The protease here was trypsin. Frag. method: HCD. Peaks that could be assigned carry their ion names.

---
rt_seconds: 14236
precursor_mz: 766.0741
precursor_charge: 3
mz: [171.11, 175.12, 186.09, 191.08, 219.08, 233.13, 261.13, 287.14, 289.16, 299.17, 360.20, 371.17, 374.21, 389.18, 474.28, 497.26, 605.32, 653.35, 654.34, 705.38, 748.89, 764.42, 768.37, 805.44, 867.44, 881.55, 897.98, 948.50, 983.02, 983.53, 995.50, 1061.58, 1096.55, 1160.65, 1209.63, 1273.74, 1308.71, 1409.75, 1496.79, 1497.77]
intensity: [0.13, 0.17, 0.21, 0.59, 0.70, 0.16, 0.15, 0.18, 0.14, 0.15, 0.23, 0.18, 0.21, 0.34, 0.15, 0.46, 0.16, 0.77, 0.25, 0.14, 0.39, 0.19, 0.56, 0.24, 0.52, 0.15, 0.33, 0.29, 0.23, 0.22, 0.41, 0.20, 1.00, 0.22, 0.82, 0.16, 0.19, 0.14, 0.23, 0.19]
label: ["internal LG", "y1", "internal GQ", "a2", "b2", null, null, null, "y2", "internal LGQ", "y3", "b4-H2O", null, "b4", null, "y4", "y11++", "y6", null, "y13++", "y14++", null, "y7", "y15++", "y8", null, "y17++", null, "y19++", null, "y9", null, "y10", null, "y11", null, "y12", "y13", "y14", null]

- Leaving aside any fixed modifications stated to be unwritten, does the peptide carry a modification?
  Yes, it carries deamidation on N16.

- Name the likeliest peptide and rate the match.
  {"SMLGLGQLSTVITQVN(+0.98)GVHANR": "99%"}

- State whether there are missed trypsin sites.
  No site was missed.

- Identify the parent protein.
  Serine/threonine-protein kinase ATR (ATR, Q13535), residues 1742 to 1763.